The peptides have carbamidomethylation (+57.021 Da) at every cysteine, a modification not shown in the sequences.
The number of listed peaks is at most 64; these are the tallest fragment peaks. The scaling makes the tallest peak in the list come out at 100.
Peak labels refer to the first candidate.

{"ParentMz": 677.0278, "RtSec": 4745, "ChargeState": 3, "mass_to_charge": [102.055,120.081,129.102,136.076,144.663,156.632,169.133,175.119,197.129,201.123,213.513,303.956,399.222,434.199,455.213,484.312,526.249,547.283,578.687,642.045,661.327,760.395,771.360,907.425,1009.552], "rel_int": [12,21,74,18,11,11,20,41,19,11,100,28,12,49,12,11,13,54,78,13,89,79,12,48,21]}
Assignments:
- 175.119: y1
- 434.199: y4
- 547.283: y5
- 661.327: y6
- 760.395: y7
- 907.425: y8
- 484.312: b4
- 1009.552: b9
- 169.133: internal PV-CO
- 197.129: internal PV
- 455.213: internal PVEE
- 526.249: internal PVEEA
- 102.055: immonium E
First choice: LKELPVEEALM[Oxidation]VNLGSDR
Assignment confidence: 90%
Next best: none
Mods: oxidation on M11; Calculated mass: 2028.0561 Da; Precursor error: +2.7 ppm; Explained intensity: 55%; Cleavages seen: 8 of 17; Protein's organism: Mus musculus

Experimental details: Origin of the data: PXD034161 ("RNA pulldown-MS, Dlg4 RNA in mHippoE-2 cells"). The sample derives from Mus musculus. Recorded for this sample: strain: mHippoE-2; material: hippocampal cell line lysate; extract: RNA pulldown, streptavidin-agarose, biotin elution. Proteins were digested with trypsin. Instrument for these spectra: Q Exactive HF.